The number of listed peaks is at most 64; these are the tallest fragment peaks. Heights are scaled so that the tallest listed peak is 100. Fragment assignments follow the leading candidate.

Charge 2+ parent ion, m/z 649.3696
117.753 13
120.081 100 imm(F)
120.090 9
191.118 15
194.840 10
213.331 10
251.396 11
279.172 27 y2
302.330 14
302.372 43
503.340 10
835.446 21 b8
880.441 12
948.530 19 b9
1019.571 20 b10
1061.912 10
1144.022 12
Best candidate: KGFQFGLGLAFL
ID confidence: fairly confident
Modifications: none | Chemical formula: C65H96N14O14 | Monoisotopic mass: 1296.7230 Da | Precursor mass error: +1.2 ppm | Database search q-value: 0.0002 | Order not shown by the fragments: K1-G8, F11-L12

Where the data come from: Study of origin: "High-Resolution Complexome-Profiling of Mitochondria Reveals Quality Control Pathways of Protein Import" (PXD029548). Source organism: Saccharomyces cerevisiae. Complexome profiling of yeast mitochondria: digitonin-solubilised mitochondrial protein assemblies were separated by blue native gel electrophoresis, the gel lane was cryo-sliced into 0.3 mm slices and each slice was analysed by quantitative LC-MS to build abundance-mass profiles for the mitochondrial proteome. The profiles were used to find assemblies and quality-control factors at the protein import gate. The sample: material: isolated mitochondria; extract: digitonin-solubilised protein complexes, blue native gel slice; fraction: gel slice 113. Protease: trypsin. Instrument = Orbitrap Exploris 480.